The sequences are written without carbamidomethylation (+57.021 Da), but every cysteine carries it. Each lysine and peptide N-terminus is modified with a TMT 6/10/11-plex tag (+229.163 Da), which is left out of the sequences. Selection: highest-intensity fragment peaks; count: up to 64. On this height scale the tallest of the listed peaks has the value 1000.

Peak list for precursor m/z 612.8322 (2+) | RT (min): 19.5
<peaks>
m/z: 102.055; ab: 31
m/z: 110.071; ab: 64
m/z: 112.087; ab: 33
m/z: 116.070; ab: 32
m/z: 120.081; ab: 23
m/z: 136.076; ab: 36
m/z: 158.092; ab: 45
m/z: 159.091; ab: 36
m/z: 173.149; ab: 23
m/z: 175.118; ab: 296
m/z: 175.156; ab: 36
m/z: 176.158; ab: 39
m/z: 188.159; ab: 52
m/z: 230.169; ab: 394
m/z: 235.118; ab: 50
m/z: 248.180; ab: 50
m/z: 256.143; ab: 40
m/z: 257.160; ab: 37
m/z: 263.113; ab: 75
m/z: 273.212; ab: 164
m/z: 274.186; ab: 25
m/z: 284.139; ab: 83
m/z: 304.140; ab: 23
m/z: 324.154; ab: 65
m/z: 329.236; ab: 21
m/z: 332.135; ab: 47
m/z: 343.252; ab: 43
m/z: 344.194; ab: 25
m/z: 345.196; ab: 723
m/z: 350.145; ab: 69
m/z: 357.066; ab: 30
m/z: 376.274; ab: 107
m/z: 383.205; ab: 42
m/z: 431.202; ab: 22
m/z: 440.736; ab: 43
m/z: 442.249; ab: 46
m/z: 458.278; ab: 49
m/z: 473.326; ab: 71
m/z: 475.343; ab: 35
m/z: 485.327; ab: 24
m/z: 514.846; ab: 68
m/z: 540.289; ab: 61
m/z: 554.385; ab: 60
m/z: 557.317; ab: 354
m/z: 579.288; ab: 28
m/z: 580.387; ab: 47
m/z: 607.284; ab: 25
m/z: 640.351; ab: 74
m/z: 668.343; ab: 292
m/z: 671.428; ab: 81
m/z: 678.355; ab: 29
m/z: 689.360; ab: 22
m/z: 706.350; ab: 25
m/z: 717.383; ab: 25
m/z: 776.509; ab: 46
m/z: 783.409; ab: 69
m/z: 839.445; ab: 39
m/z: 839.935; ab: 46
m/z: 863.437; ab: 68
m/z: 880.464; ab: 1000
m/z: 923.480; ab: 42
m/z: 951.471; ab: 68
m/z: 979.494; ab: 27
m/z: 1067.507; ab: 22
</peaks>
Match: DPPEPWVR
How sure: secure
Formula: C54[13C]4H86N13[15N]O15
Calculated mass: 1223.6502 Da
Share of listed intensity explained: 70%
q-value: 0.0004
Protein match: Choline/carnitine acyltransferase domain-containing protein (LOC121108659, A0A8V0X299)
Protein's organism: Gallus gallus
Neutral mass: 1223.650 Da
Stretches of unproven order: P3-E4, P5-W6
Fragment annotation: 880.464 is y7, 345.196 is b1, 230.169 is intact tag, 557.317 is y4, 175.118 is y1, 668.343 is b4, 284.139 is int. PW, 640.351 is a4, 783.409 is y6, 863.437 is y7-NH3, 951.471 is b6, 324.154 is int. PPE, 540.289 is y4-NH3, 442.249 is b2, 158.092 is y1-NH3, 440.736 is y7 2+, 383.205 is y6-H2O 2+, 923.480 is a6, 256.143 is int. PW-CO, 257.160 is y2-NH3, 159.091 is immonium W, 112.087 is immonium R-NH3, 102.055 is immonium E, 274.186 is y2, 607.284 is int. PPEPW, 706.350 is int. PPEPWV

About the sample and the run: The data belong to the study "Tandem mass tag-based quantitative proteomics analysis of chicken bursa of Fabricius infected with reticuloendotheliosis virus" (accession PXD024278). Taxon: Gallus gallus. Digestion protease: trypsin. The fragmentation method was HCD, and the measurements were made on Q Exactive Plus.